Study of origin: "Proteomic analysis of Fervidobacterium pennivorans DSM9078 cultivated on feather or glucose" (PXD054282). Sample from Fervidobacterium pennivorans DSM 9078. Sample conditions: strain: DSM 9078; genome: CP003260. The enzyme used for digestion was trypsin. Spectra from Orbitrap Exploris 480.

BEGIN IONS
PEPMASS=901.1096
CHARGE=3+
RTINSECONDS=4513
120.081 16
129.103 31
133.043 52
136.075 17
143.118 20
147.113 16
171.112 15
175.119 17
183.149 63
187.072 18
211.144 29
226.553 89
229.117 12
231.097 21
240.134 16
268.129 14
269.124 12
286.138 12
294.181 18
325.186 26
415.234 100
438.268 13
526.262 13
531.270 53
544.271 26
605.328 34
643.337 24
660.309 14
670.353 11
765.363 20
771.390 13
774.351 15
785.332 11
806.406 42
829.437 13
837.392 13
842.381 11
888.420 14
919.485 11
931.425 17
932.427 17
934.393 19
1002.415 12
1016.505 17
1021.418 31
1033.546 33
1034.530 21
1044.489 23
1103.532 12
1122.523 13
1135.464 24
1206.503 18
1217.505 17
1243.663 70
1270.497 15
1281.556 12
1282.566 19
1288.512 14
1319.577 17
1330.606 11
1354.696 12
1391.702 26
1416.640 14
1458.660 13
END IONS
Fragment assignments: {"147.113": "y1", "415.234": "y4", "544.271": "y5", "643.337": "y6", "806.406": "y7", "919.485": "y8", "1033.546": "y9", "1243.663": "y11", "1016.505": "y19^2", "187.072": "b2", "286.138": "b3", "1002.415": "b10", "1217.505": "b13", "1330.606": "b14", "1458.660": "b15", "129.103": "y1-18", "526.262": "y5-18", "1354.696": "y12-17", "268.129": "b3-18", "269.124": "PGN internal", "325.186": "PIN internal", "438.268": "PINL internal", "136.075": "Y immonium"}
Match: EGVEPTGNAM[Oxidation]GTGIQPINLYVEPGNK
Confidence: 0.99
Other possibilities: nothing close
Calculated mass: 2700.3065 Da; Error: +0.2 ppm; Intensity explained: 38%; Bond coverage: 14 of 25; Neutral mass: 2700.307 Da; Order taken from the database: E1-G2, E4-G7, N8-M10, G11-G13, P16-I17, P23-N25
Likely co-fragmented peptide: VRVDEATC[Carbamidomethyl]IGC[Carbamidomethyl]GVC[Carbamidomethyl]ENLC[Carbamidomethyl]PDVFK, charge 3, m/z 900.07; its peaks: y2 294.181, y5 605.328, b6 670.353, y6 765.363, b8 931.425, y10 1281.556